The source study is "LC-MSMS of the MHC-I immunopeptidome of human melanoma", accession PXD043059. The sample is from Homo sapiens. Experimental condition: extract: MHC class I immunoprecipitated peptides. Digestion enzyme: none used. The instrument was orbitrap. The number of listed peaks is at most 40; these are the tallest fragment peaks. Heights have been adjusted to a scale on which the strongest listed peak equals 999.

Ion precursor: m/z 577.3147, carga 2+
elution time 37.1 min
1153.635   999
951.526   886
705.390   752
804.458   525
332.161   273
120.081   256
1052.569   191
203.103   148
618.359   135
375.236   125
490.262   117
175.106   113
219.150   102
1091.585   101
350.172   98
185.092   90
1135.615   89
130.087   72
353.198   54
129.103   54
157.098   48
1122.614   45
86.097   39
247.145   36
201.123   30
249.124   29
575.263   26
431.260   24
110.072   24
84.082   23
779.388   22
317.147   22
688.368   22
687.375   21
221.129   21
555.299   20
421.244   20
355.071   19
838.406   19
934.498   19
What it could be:
* TTFVSKDISR (99%)
Calculated mass: 1152.6139 Da; Intensity explained: 72%; Bond coverage: 7 of 9; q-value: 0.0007; Taxon: Homo sapiens; Order not fixed by the main ion series: I8-R10
Fragment ions: 951.526 y8, 705.390 y6, 804.458 y7, 332.161 b3-H2O, 120.081 Imm-F, 1052.569 y9, 203.103 b2, 618.359 y5, 375.236 y3, 490.262 y4, 175.106 a2, 219.150 internal FV-CO, 350.172 b3, 185.092 b2-H2O, 353.198 y6²⁺, 86.097 Imm-L/I, 247.145 internal FV, 201.123 internal IS, 249.124 internal TF, 84.082 Imm-K-NH3, 779.388 b7, 688.368 y6-NH3, 687.375 y6-H2O, 221.129 internal TF-CO, 934.498 y8-NH3